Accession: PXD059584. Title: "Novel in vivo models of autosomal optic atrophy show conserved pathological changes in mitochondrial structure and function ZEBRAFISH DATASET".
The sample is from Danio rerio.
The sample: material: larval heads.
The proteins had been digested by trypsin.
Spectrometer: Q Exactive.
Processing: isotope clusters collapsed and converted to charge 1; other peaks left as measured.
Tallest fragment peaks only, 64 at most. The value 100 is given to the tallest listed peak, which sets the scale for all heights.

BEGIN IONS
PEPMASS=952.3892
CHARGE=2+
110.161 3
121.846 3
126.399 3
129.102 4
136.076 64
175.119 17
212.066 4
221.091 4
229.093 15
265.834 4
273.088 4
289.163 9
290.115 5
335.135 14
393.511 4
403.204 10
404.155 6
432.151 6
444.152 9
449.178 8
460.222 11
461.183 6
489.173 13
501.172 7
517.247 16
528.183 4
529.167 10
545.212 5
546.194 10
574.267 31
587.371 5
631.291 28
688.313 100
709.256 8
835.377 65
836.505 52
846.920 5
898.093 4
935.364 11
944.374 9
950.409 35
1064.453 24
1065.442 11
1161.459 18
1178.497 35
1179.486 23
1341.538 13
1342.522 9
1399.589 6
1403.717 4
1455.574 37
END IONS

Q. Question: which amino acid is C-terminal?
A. Arginine (R)

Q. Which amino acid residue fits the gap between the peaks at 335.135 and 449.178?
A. Between the peaks lies a gap of 114.043, matching asparagine (N), for which the residue mass is 114.043.

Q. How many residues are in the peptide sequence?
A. Number of residues: 20.

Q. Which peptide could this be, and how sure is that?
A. YGNNGGYNNDFGGGGGGGNR [almost certain, 99%]

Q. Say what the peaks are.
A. 175.12 is y1, 289.16 is y2, 403.20 is y4, 460.22 is y5, 517.25 is y6, 574.27 is y7, 631.29 is y8, 688.31 is y9, 835.38 is y10, 950.41 is y11, 1064.45 is y12, 1178.50 is y13, 1341.54 is y14, 1455.57 is y16, 221.09 is b2, 335.14 is b3, 449.18 is b4, 1161.46 is y13-NH3, 432.15 is b4-NH3, 489.17 is b5-NH3, 545.21 is b6-H2O, 546.19 is b6-NH3, 709.26 is b7-NH3, 229.09 is internal-NN, 136.08 is imm Y

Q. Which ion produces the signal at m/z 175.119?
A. m/z 175.119 is y1: the last residue (R), charge 1+.

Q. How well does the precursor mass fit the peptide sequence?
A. The theoretical m/z is 952.3888, which gives an error of +0.5 ppm.

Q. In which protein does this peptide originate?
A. Heterogeneous nuclear ribonucleoprotein A1 (hnrnpa1b, Q803K3), residues 226 to 245.

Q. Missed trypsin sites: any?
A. Missed cleavages: none.